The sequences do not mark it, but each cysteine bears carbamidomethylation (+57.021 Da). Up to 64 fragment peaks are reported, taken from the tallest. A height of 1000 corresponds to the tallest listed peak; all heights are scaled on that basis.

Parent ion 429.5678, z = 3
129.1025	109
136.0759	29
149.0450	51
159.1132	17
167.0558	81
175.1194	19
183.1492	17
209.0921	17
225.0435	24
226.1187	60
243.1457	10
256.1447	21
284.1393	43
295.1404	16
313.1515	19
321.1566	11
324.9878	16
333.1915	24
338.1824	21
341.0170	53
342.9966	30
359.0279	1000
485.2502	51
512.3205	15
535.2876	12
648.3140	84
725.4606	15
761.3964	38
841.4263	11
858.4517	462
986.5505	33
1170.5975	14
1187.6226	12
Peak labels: 175.1194 y1 +R, 338.1824 y2 +Y, 485.2502 y3 +F, 648.3140 y4 +Y, 761.3964 y5 +I, 858.4517 y6 +P, 986.5505 y7 +K, 1187.6226 y9 +SN, 321.1566 y2-NH3, 841.4263 y6-NH3, 1170.5975 y9-NH3, 159.1132 a2, 136.0759 imm. Y
Putative peptide: VSNKPIYFYR (0.99)
Mods: none | Chemical formula: C62H91N15O15 | Calculated monoisotopic mass: 1285.6819 Da | Error: -0.3 ppm | Explained intensity: 33% | Source protein: Juvenile hormone esterase-like isoform X1 (LOC113498447, A0A7E5W0T6) | Taxon: Trichoplusia ni | Residues the ladder does not order: S2-N3

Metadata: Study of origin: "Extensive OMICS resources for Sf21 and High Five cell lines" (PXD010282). Species in the dataset: Spodoptera frugiperda and Trichoplusia ni. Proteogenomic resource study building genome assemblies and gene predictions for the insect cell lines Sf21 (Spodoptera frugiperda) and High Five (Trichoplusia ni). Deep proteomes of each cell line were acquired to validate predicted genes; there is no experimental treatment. Sample details: strain: High Five; material: cells; extract: tryptic peptides, high pH reversed-phase prefractionated; method: MaxQuant Andromeda peak list, HCD FTMS. The enzyme used for digestion was trypsin. Fragments with a clear isotope pattern were recalculated as singly charged ions.